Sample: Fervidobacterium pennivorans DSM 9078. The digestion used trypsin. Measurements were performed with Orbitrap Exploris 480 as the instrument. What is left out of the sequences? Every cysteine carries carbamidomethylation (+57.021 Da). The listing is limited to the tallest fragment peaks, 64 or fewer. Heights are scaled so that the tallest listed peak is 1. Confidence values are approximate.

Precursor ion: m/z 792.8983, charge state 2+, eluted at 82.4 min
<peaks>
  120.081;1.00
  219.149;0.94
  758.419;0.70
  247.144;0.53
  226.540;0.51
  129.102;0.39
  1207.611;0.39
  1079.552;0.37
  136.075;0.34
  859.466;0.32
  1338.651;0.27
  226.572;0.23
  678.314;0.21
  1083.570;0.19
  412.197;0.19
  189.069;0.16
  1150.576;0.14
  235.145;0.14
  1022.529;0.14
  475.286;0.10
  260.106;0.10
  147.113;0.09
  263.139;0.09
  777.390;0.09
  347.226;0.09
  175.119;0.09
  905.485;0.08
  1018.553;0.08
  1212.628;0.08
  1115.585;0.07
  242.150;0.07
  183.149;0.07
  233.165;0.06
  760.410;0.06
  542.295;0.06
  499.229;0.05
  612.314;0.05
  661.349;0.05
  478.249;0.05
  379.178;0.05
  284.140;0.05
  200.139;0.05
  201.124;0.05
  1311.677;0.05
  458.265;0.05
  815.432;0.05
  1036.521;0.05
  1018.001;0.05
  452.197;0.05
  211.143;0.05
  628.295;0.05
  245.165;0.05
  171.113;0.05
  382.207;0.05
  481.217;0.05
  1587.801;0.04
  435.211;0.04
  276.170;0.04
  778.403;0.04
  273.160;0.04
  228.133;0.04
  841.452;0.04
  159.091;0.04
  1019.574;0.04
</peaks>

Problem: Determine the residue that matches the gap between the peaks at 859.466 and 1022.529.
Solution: The step is 163.063; tyrosine (Y) has residue mass 163.063 and matches it.

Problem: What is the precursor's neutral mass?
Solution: It is 1583.782 Da, since (m/z − 1.00728) × 2 gives that value.

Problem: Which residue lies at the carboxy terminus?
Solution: K (lysine).

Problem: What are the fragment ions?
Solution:
| m/z | ion |
|---|---|
| 147.11 | y1 |
| 347.23 | y3 |
| 475.29 | y4 |
| 758.42 | y6 |
| 859.47 | y7 |
| 1022.53 | y8 |
| 1079.55 | y9 |
| 1207.61 | y11 |
| 1338.65 | y12 |
| 247.14 | b2 |
| 129.10 | y1-H2O |
| 458.27 | y4-NH3 |
| 841.45 | y7-H2O |
| 219.15 | a2 |
| 189.07 | internal-MG |
| 201.12 | internal-SL |
| 260.11 | internal-MGA |
| 284.14 | internal-PW |
| 412.20 | internal-PWQ |
| 499.23 | internal-PWQS |
| 612.31 | internal-PWQSL |
| 120.08 | F immonium |
| 136.08 | Y immonium |
| 159.09 | W immonium |

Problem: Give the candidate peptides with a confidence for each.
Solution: FVMGAGYTPWQSLK [99%]

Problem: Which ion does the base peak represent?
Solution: m/z 120.081 is due to F immonium, that is, the immonium ion of phenylalanine.

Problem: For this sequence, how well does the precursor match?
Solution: Compared with the calculated m/z (792.8976), the error amounts to +0.9 ppm.

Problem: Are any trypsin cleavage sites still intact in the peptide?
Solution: There are none.

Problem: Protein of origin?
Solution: Glycosylase (Ferpe_1840, H9UEE8), residues 198 to 211.